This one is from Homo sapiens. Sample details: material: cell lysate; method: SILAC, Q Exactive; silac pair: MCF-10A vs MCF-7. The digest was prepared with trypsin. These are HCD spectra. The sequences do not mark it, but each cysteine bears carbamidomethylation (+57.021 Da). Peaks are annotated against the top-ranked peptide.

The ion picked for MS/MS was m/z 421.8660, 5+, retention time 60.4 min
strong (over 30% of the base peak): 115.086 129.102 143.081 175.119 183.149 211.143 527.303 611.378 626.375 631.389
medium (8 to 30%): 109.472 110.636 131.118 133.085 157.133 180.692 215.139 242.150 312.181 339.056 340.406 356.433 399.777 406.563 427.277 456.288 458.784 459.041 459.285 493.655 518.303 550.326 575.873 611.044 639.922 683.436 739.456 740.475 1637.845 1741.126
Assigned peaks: 115.086 a2 | 143.081 b2 | 175.119 y1 | 312.181 y2 | 493.655 b14^3 | 527.303 y4 | 575.873 y10^2 | 626.375 y5 | 639.922 y11^2 | 683.436 b13^2 | 739.456 y6
Top hit: AALQELLSKGLIKLVSKHR picked at isotope +1
Chance of being right: 90%
Runners-up: none in contention
Molecular formula: C95H170N28O25
Monoisotopic mass: 2103.2892 Da
Share of listed intensity explained: 35%
Protein's organism: Homo sapiens
Neutral mass: 2104.294 Da (M+1 peak)
Residues the ladder does not order: L3-S8, G10-K13, S16-K17